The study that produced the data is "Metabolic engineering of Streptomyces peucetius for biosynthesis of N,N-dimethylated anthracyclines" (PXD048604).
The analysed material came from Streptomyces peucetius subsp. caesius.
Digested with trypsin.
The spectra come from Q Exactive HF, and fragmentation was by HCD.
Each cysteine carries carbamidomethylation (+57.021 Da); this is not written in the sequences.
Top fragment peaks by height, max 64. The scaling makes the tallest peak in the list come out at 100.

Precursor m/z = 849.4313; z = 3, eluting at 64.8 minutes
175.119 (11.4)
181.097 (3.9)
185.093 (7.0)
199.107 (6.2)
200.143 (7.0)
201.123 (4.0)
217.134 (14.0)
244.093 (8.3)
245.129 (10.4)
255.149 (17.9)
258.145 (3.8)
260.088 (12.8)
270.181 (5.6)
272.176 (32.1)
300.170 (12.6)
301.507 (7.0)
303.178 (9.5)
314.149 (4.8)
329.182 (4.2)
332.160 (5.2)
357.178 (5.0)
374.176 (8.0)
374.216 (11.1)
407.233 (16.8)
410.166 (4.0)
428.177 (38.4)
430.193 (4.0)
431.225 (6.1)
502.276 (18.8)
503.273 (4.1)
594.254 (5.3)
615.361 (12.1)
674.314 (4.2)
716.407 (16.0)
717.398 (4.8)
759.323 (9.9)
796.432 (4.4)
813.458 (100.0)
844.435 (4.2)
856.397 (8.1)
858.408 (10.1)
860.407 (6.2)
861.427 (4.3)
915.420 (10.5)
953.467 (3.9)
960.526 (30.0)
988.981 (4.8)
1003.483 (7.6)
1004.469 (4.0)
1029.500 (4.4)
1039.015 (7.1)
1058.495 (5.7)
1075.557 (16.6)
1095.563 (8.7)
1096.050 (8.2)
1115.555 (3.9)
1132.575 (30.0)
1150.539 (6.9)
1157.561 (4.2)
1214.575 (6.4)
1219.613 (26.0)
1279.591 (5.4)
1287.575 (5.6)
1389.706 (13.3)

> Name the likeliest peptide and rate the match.
WLPSAGDPSFVGLSGDFPTIQAGAR, probability 0.99

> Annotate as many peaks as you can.
813.458 [y8], 428.177 [PSAGD internal], 272.176 [a2], 960.526 [y9], 1132.575 [y11], 1219.613 [y12], 502.276 [y5], 407.233 [y8^2], 1075.557 [y10], 716.407 [y7], 217.134 [FP-28 internal], 1389.706 [y14], 260.088 [SGD internal], 300.170 [b2], 615.361 [y6], 175.119 [y1], 374.216 [y4], 245.129 [FP internal], 303.178 [y3], 244.093 [AGD internal], 185.093 [PS internal], 1214.575 [b12], 199.107 [PT internal], 1058.495 [b10], 270.181 [VGL internal], 332.160 [PSF internal], 314.149 [PSF-18 internal], 796.432 [y8-17], 1157.561 [b11], 201.123 [LS internal], 1115.555 [y11-17], 181.097 [PT-18 internal], 258.145 [GLS internal]

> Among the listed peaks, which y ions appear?
y1, y3, y4, y5, y6, y7, y8, y9, y10, y11, y12 and y14.

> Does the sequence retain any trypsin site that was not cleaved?
Count: 0.